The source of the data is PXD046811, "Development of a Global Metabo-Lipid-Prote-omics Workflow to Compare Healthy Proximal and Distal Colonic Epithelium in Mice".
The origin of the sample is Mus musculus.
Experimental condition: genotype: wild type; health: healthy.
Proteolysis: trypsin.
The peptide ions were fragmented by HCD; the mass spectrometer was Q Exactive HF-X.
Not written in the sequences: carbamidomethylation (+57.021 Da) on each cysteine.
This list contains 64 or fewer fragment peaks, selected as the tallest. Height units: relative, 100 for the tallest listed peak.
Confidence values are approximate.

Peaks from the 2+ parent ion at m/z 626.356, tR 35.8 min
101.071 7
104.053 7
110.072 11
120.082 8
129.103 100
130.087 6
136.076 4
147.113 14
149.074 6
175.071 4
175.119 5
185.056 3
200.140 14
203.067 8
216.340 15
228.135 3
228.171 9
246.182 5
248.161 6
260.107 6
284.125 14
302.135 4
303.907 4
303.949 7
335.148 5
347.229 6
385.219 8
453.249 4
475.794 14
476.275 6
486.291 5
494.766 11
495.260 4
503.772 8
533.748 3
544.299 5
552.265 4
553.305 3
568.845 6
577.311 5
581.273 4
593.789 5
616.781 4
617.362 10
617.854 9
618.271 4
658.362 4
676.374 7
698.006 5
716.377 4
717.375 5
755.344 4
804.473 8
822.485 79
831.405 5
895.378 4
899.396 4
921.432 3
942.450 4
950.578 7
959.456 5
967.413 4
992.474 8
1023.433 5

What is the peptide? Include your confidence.
DSVKPGAHLTVK
Confidence: high

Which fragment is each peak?
y1 147.113, y2 246.182, y3 347.229, y8 822.485, y9 950.578, y9^2 475.794, y11^2 568.845, b2 203.067, b3 302.135, b9^2 453.249, b10^2 503.772, b11^2 553.305, y1-H2O 129.103, y1-NH3 130.087, y2-H2O 228.171, y8-H2O 804.473, b2-H2O 185.056, b3-H2O 284.125, b10-H2O^2 494.766, b10-NH3^2 495.260, b11-H2O^2 544.299, a2 175.071, internal-PGAHLT 577.311, imm H 110.072

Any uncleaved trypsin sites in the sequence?
No site was missed.

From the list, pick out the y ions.
y1, y2, y3, y8, y9 and y11.